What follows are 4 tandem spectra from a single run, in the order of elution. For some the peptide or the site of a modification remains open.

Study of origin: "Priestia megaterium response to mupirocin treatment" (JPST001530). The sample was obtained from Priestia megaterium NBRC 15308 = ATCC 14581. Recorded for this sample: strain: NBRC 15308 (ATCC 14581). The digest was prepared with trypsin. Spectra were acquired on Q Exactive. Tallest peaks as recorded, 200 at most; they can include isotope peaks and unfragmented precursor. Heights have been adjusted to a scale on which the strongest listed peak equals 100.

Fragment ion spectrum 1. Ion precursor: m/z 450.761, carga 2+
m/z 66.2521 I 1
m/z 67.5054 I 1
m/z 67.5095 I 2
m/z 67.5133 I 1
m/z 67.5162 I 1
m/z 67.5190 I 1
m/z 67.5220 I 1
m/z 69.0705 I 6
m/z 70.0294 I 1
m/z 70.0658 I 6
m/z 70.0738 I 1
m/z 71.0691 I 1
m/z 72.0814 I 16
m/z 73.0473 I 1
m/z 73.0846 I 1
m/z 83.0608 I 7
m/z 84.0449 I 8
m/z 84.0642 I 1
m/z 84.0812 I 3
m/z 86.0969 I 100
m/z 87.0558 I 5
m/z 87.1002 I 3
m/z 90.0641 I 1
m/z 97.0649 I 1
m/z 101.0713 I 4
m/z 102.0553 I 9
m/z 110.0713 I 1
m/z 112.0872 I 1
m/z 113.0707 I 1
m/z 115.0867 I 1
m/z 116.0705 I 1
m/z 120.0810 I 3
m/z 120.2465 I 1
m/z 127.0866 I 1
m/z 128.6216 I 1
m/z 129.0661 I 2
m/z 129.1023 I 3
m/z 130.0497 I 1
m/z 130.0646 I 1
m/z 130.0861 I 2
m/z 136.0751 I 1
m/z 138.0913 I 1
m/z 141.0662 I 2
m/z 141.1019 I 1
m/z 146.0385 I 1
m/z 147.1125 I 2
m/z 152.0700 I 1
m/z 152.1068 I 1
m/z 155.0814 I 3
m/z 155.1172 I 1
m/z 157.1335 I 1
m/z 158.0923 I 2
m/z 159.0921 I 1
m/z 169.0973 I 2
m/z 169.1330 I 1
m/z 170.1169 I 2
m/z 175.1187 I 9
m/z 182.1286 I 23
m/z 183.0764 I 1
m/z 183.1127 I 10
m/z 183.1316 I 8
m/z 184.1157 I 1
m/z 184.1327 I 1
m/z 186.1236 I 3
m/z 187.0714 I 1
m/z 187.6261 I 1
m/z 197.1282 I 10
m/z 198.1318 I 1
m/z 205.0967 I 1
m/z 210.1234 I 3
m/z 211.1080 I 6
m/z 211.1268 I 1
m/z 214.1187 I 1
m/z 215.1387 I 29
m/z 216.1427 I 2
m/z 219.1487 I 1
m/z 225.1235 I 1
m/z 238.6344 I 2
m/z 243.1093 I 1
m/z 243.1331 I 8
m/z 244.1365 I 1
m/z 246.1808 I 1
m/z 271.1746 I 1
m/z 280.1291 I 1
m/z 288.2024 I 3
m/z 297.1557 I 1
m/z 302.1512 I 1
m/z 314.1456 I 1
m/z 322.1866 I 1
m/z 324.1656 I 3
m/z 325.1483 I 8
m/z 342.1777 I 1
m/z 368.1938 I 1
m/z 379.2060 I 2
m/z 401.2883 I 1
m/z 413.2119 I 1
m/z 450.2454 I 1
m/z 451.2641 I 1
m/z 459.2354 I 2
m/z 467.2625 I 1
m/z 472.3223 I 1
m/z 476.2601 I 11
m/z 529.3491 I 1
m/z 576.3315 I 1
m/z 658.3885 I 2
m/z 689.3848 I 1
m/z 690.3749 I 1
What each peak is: 175.1187 y1 | 288.2024 y2 | 401.2883 y3 | 472.3223 y4 | 529.3491 y5 | 658.3885 y6 | 243.1331 b2 | 158.0923 y1-NH3 | 271.1746 y2-NH3 | 225.1235 b2-H2O | 102.0553 a1 | 215.1387 a2 | 101.0713 internal GA-CO | 129.0661 internal GA | 187.0714 internal EG | 84.0449 imm. E-H2O | 86.0969 imm. L/I | 112.0872 imm. R-NH3 | 87.1002 imm. L/I iso1 | 216.1427 a2 iso1 | 244.1365 b2 iso1
Peptide matches: {"ELEGALIR": "medium", "IELEQLR": "very low"}
Precursor neutral mass: 899.507 Da

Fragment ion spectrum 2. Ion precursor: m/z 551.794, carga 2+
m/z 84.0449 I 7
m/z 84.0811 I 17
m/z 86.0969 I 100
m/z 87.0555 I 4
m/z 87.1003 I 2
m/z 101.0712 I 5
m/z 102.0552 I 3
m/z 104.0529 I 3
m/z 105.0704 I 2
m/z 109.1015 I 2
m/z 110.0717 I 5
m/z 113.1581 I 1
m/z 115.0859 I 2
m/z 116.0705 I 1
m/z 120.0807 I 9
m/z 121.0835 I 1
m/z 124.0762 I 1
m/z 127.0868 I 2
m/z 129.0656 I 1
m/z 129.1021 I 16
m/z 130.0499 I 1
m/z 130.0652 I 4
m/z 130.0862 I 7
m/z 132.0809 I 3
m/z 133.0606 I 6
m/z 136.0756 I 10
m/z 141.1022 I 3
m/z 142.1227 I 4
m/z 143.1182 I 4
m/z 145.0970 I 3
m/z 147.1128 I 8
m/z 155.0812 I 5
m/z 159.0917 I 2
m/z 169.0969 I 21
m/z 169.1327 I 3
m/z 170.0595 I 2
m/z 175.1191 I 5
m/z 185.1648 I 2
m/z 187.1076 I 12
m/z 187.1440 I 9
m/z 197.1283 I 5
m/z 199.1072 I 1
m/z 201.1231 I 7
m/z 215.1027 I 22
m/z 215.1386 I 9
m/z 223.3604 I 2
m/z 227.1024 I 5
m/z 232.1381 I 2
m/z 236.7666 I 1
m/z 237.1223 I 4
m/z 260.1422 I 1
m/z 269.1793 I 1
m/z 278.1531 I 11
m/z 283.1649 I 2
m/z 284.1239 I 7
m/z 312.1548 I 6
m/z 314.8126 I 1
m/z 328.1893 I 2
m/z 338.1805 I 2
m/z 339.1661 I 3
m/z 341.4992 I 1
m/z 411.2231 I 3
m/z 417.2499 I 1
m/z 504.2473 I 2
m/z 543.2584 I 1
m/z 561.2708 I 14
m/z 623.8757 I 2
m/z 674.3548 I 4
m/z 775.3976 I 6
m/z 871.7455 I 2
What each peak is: 147.1128 y1 | 278.1531 y2 | 504.2473 y4 | 561.2708 y5 | 674.3548 y6 | 775.3976 y7 | 215.1027 b2 | 328.1893 b3 | 129.1021 y1-H2O | 130.0862 y1-NH3 | 260.1422 y2-H2O | 543.2584 y5-H2O | 411.2231 b4-H2O | 187.1076 a2 | 127.0868 internal GP-CO | 155.0812 internal GP | 187.1440 internal IT-CO | 197.1283 internal IT-H2O | 199.1072 internal PE-CO | 215.1386 internal IT | 227.1024 internal PE | 284.1239 internal GPE | 84.0449 imm. E-H2O | 84.0811 imm. K-NH3 | 86.0969 imm. L/I | 102.0552 imm. E | 104.0529 imm. M | 87.1003 imm. L/I iso1
Peptide matches: {"VDITLGPEMK": "high"}
Cleavages seen: 7 of 9; Species: Priestia megaterium; Precursor neutral mass: 1101.573 Da

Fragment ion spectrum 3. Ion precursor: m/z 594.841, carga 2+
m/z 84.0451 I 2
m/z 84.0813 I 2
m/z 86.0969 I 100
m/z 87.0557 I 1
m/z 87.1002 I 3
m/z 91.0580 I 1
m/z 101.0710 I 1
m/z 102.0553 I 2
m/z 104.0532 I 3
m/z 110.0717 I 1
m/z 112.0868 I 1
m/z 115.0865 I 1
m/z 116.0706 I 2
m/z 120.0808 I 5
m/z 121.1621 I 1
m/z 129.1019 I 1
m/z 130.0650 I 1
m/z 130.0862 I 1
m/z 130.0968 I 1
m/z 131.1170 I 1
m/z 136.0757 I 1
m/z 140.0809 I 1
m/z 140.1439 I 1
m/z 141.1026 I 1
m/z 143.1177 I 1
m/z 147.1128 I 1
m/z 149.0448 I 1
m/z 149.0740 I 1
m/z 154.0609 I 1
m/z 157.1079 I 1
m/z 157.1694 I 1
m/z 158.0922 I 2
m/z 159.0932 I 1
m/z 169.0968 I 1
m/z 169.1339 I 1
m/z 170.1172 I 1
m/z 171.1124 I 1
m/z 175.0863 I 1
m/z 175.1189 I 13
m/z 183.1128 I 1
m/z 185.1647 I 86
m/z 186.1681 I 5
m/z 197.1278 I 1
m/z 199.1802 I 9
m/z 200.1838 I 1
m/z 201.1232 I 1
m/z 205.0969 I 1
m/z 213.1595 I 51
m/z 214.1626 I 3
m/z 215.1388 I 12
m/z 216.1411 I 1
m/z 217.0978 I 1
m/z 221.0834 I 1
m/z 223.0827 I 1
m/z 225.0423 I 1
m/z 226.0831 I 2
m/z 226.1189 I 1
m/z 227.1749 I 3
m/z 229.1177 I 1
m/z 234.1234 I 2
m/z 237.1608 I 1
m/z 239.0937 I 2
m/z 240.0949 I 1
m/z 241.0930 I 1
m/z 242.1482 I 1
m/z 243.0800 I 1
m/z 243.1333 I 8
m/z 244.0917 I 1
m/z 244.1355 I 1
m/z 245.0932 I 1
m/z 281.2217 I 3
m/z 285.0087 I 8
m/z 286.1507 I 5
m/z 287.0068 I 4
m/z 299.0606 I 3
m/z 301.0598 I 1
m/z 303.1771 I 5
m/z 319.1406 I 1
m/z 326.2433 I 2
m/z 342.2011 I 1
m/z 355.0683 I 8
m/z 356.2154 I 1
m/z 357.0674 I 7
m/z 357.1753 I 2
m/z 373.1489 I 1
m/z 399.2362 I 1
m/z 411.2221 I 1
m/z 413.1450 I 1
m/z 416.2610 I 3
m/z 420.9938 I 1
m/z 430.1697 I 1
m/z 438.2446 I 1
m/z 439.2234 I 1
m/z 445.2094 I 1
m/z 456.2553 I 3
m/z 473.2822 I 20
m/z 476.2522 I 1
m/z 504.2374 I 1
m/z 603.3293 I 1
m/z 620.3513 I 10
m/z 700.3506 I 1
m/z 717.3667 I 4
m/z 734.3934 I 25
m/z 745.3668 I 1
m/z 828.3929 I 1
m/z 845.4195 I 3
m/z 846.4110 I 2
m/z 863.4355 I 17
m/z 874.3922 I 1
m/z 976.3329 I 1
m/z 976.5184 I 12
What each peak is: 175.1189 y1 | 303.1771 y2 | 416.2610 y3 | 473.2822 y4 | 620.3513 y5 | 734.3934 y6 | 863.4355 y7 | 976.5184 y8 | 213.1595 b2 | 326.2433 b3 | 157.1079 y1-H2O | 158.0922 y1-NH3 | 286.1507 y2-NH3 | 399.2362 y3-NH3 | 456.2553 y4-NH3 | 603.3293 y5-NH3 | 717.3667 y6-NH3 | 845.4195 y7-H2O | 846.4110 y7-NH3 | 185.1647 a2 | 143.1177 internal GL-CO | 171.1124 internal GL | 199.1802 internal LI-CO | 205.0969 internal FG | 215.1388 internal IE-CO | 226.0831 internal EN-H2O | 227.1749 internal LI | 242.1482 internal LQ | 243.1333 internal IE | 244.0917 internal EN | 319.1406 internal NFG | 356.2154 internal LIE | 357.1753 internal IEN | 84.0451 imm. E-H2O | 86.0969 imm. L/I | 87.0557 imm. N | 101.0710 imm. Q | 102.0553 imm. E | 112.0868 imm. R-NH3 | 120.0808 imm. F | 87.1002 imm. L/I iso1 | 186.1681 a2 iso1 | 200.1838 internal LI-CO iso1 | 214.1626 b2 iso1 | 216.1411 internal IE-CO iso1 | 244.1355 internal IE iso1
Peptide matches: {"VLIENFGLQR": "high"}
Cleavages seen: 8 of 9; Species: Priestia megaterium; Precursor neutral mass: 1187.667 Da

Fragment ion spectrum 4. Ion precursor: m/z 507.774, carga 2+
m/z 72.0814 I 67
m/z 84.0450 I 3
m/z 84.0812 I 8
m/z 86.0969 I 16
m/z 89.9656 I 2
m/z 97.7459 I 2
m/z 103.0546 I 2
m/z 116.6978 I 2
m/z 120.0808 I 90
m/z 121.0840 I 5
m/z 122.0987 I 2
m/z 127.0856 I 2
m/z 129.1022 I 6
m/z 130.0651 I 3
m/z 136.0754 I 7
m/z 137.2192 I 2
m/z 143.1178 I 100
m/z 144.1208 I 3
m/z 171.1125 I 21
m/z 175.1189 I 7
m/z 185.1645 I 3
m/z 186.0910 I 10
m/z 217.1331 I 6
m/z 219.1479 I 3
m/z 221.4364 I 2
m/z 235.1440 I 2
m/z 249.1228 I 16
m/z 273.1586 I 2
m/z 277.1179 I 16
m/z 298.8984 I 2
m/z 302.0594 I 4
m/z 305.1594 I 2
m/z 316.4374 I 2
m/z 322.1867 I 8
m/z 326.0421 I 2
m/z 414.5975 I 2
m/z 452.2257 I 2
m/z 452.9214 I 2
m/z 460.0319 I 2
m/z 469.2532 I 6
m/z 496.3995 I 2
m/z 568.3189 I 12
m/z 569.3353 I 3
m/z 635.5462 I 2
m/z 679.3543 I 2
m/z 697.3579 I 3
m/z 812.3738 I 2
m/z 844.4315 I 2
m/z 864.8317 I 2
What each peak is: 175.1189 y1 | 322.1867 y2 | 469.2532 y3 | 568.3189 y4 | 697.3579 y5 | 844.4315 y6 | 171.1125 b2 | 305.1594 y2-NH3 | 452.2257 y3-NH3 | 679.3543 y5-H2O | 143.1178 a2 | 249.1228 internal FE-CO | 277.1179 internal FE | 72.0814 imm. V | 84.0450 imm. E-H2O | 120.0808 imm. F | 121.0840 imm. F iso1 | 144.1208 a2 iso1
Peptide matches: {"AVFEVFFR": "high"}
Cleavages seen: 6 of 7; Species: Priestia megaterium; Precursor neutral mass: 1013.533 Da